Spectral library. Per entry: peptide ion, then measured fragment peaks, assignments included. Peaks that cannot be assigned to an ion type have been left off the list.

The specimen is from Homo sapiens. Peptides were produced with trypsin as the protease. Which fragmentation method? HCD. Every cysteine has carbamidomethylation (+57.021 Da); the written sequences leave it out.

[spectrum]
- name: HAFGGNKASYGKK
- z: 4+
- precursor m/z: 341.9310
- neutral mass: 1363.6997
m/z,intensità,assegnazione
110.071,6803,imm. H
120.081,4652,imm. F
129.102,9995,y1-H2O
130.086,2104,y1-NH3
136.075,10000,imm. Y
147.112,3137,y1
181.108,2975,a2
186.123,2959,internal GK
209.103,7225,b2
332.227,5143,y3
337.676,2478,precursor-NH3++++
338.157,2813,b3-H2O
348.166,1353,b7-NH3++
356.170,3056,b3
392.196,1392,b8++
413.192,3037,b4
435.711,1740,b9++
470.212,2252,b5
495.293,2743,y4
505.274,2819,y10++
582.324,2851,y5
601.282,1559,b12-NH3++
653.360,2956,y6
Conf.: very strong